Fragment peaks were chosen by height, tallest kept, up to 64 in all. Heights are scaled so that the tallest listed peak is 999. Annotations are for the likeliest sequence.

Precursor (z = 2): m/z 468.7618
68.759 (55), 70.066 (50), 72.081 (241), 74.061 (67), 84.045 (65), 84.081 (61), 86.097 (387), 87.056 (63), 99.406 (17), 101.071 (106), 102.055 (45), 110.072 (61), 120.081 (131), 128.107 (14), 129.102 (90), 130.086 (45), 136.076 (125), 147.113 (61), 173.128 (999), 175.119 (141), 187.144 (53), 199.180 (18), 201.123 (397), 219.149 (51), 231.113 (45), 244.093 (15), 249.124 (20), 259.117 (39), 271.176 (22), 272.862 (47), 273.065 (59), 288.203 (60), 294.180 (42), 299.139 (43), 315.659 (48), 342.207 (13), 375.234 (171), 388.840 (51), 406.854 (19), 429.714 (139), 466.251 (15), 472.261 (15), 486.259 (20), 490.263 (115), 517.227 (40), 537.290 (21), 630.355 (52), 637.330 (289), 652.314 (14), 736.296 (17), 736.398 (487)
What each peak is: 175.119 (y1) | 288.203 (y2) | 375.234 (y3) | 490.263 (y4) | 637.330 (y5) | 736.398 (y6) | 201.123 (b2) | 271.176 (y2-NH3) | 74.061 (a1) | 173.128 (a2) | 72.081 (imm. V) | 86.097 (imm. L/I) | 120.081 (imm. F)
Candidates:
1. TVVFDSIR, probability 99%
Mods: none
Calculated monoisotopic mass: 935.5076 Da
Precursor error: +1.5 ppm
Cleavages seen: 6 of 7
Order not fixed by the main ion series: T1-V2

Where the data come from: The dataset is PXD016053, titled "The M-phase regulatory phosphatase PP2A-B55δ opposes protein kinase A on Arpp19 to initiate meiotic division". The origin of the sample is Xenopus laevis. enzyme=trypsin. Acquisition instrument: Q Exactive Plus.